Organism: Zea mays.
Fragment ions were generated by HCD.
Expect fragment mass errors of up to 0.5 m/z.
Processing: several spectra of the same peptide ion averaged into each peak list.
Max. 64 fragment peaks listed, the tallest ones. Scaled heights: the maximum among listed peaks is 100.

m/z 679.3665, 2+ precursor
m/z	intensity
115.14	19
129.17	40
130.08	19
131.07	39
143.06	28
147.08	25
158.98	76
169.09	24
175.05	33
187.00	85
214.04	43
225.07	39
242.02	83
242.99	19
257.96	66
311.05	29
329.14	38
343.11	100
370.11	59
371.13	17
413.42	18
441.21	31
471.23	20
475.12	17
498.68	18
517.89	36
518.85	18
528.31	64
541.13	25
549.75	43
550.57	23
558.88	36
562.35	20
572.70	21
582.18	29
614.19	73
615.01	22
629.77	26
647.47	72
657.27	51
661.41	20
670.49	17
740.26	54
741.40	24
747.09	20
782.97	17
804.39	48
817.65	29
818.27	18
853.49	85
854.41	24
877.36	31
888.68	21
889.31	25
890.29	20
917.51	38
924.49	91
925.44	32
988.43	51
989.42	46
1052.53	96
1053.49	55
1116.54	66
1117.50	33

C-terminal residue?
Arginine [R].

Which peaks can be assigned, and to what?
{"175.05": "y1", "214.04": "a2", "225.07": "b2-NH3", "242.02": "b2", "329.14": "y6++", "343.11": "y3", "370.11": "b3", "371.13": "b3 M+1", "441.21": "b4", "471.23": "y4", "528.31": "y5", "558.88": "y10++", "657.27": "y6", "670.49": "precursor-H2O++", "804.39": "y7", "917.51": "y8", "988.43": "y9", "1116.54": "y10", "1117.50": "y10 M+1"}

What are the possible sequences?
IQQALM(ox)EGKPAR (almost certain, 99%)

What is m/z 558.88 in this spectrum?
m/z 558.88 represents y10++, namely the last 10 residues (QALMEGKPAR), charge 2+.

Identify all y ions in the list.
y1, y3, y4, y5, y6, y7, y8, y9 and y10.

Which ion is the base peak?
The ion y3 accounts for m/z 343.11: the last 3 residues (PAR), charge 1+.